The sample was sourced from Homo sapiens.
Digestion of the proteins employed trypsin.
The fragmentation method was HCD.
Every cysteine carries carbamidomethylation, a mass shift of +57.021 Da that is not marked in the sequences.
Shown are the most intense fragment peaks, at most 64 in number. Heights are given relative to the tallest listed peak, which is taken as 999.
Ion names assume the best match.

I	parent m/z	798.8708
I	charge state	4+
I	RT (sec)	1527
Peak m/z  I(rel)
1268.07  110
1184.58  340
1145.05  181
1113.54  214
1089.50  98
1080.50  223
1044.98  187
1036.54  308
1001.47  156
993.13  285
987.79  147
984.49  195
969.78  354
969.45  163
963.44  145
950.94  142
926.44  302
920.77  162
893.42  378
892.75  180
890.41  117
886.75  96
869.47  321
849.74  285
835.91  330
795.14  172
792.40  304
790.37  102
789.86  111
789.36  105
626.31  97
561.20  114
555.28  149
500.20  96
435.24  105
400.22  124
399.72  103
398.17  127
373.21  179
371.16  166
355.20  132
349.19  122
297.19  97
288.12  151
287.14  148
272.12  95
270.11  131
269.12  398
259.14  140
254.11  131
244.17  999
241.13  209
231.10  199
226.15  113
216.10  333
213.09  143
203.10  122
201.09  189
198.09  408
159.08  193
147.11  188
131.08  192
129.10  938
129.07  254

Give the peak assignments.
147.11 -> y1, 244.17 -> y2, 373.21 -> y3, 399.72 -> y7++, 869.47 -> y8, 435.24 -> y8++, 984.49 -> y9, 1113.54 -> y10, 1184.58 -> y11, 792.40 -> y15++, 835.91 -> y16++, 893.42 -> y17++, 950.94 -> y18++, 1001.47 -> y19++, 1044.98 -> y20++, 1080.50 -> y21++, 849.74 -> y25+++, 892.75 -> y26+++, 926.44 -> y27+++, 969.45 -> y28+++, 993.13 -> y29+++, 129.07 -> b2, 216.10 -> b3, 287.14 -> b4, 129.10 -> y1-H2O, 226.15 -> y2-H2O, 355.20 -> y3-H2O, 198.09 -> b3-H2O, 269.12 -> b4-H2O, 398.17 -> b5-H2O, 259.14 -> a4, 131.08 -> int SA-CO, 159.08 -> int SA, 201.09 -> int AE, 203.10 -> int ET-CO, 213.09 -> int ET-H2O, 231.10 -> int ET, 254.11 -> int SPS-H2O, 270.11 -> int SAE-H2O, 272.12 -> int SPS, 288.12 -> int SAE, 297.19 -> int PAK, 400.22 -> int PSSK, 555.28 -> int PAKEE, 969.78 -> y28+++ 13C

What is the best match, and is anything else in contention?
AGSAETESATKASTDN(+0.98)SPSSKAEDAPAKEEPK, 0.99

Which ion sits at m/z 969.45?
m/z 969.45 is assigned as y28+++, that is, the last 28 residues (ETESATKASTDNSPSSKAEDAPAKEEPK), charge 3+.

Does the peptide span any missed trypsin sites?
n = 3; after K11, K21 and K28.

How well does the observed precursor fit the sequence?
The m/z should be 798.8720 in theory, so the error is -1.5 ppm.

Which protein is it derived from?
Neuromodulin (GAP43, P17677), residues 135 to 166.